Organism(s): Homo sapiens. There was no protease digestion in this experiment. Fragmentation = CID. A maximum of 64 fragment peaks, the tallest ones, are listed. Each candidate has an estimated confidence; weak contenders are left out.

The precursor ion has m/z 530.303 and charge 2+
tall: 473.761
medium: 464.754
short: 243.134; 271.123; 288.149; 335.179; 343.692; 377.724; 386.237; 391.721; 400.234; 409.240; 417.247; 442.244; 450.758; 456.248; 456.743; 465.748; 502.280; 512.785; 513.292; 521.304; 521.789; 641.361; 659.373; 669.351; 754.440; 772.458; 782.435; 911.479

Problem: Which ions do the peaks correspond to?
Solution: 243.13 y2-H2O | 271.12 b2-NH3 | 288.15 b2 | 335.18 b5-NH3(2+) | 343.69 b5(2+) | 377.72 y6-H2O(2+) | 391.72 b6-NH3(2+) | 400.23 b6(2+) | 456.25 b7-NH3(2+) | 464.75 b7(2+) | 521.79 precursor-NH3(2+) | 641.36 y5-H2O | 659.37 y5 | 669.35 b5-NH3 | 754.44 y6-H2O | 772.46 y6 | 782.44 b6-NH3 | 911.48 b7-NH3

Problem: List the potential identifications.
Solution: MRLERLEL
Certainty: 99%
Runners-up: none found

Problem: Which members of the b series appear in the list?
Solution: b2, b5, b6 and b7.

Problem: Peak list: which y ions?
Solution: y5 and y6.

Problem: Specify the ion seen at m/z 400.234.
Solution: At m/z 400.234: b6(2+), corresponding to the first 6 residues (MRLERL), charge 2+.